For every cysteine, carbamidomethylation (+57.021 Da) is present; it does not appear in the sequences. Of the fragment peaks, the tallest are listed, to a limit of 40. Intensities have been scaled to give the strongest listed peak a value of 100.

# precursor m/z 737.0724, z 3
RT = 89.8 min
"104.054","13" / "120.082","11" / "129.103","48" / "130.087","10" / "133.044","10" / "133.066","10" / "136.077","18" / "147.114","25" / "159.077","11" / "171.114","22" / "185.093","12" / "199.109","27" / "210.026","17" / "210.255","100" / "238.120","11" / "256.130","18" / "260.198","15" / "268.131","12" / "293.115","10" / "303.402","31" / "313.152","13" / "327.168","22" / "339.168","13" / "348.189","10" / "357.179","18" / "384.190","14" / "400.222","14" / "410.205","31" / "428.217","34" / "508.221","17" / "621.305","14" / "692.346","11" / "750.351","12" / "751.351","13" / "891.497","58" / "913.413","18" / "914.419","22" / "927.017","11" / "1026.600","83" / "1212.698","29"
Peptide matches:
* TPSAAPSGAASVSVPADRVEVLK [90%]
Calculated monoisotopic mass: 2208.1750 Da
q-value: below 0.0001
Protein match: Dihydrolipoamide acetyltransferase component of pyruvate dehydrogenase complex (Dbct, Q9VXY3)
Location: 216-238
Species: Drosophila melanogaster
Measured neutral mass: 2208.195 Da
Order not fixed by the main ion series: T1-P2, S3-A4, P6-V12, S13-V14, P15-V21
What each peak is:
mz,ion
129.103,y1-H2O+
130.087,y1-NH3+
147.114,y1+
159.077,internal SA
171.114,a2+
185.093,internal PS
199.109,b2+
238.120,internal PSA-H2O
256.130,internal PSA
260.198,y2+
268.131,b3-H2O+
313.152,internal APSG
327.168,internal PSAA
339.168,b4-H2O+
357.179,b4+
384.190,internal PSGAA
400.222,a5+
410.205,b5-H2O+
428.217,b5+
891.497,y18++
927.017,y19++
1026.600,y9+
1212.698,y11+

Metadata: Taxonomy: Drosophila melanogaster. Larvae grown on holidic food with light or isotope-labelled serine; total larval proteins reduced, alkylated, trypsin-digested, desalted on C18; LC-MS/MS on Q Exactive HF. The protein sample was treated with trypsin for digestion. The fragments were produced by HCD.